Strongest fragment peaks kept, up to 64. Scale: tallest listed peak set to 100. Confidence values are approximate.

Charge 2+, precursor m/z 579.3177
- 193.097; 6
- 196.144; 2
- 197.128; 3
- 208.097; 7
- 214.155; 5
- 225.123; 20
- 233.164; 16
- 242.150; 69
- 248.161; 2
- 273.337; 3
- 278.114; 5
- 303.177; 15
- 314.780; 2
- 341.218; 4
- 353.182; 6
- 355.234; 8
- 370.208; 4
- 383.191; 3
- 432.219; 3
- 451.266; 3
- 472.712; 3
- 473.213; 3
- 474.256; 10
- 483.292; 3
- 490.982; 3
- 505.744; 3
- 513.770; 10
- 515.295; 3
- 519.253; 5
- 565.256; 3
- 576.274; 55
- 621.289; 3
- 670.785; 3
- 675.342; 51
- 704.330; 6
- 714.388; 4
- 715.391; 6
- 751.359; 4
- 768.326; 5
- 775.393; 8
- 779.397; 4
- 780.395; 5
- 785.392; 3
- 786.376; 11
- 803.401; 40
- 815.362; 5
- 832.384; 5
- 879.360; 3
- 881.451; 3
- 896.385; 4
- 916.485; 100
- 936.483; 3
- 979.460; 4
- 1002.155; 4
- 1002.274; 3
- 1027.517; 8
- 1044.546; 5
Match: LQLQVGSEQR [near certain, 99%]
Error: +0.7 ppm
Share of listed intensity explained: 71%
Bonds covered: 8 of 9
Source protein: Methionine--tRNA ligase (metG, P59077)
Precursor neutral mass: 1156.621 Da
Stretches of unproven order: Q9-R10
Peak annotations: 303.177 -> y2 | 432.219 -> y3 | 519.253 -> y4 | 576.274 -> y5 | 675.342 -> y6 | 803.401 -> y7 | 916.485 -> y8 | 1044.546 -> y9 | 242.150 -> b2 | 355.234 -> b3 | 483.292 -> b4 | 785.392 -> y7-H2O | 786.376 -> y7-NH3 | 1027.517 -> y9-NH3 | 513.770 -> y9-H2O(2+) | 225.123 -> b2-NH3 | 214.155 -> a2 | 341.218 -> int LQV | 370.208 -> int QLQ

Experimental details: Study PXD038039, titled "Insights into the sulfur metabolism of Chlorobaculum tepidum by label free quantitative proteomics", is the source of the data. Organism of origin: Chlorobaculum tepidum TLS. Sample details: material: whole cell lysate; time: 40 hours post incubation. Peptides were generated by digestion with trypsin. Frag. method: HCD.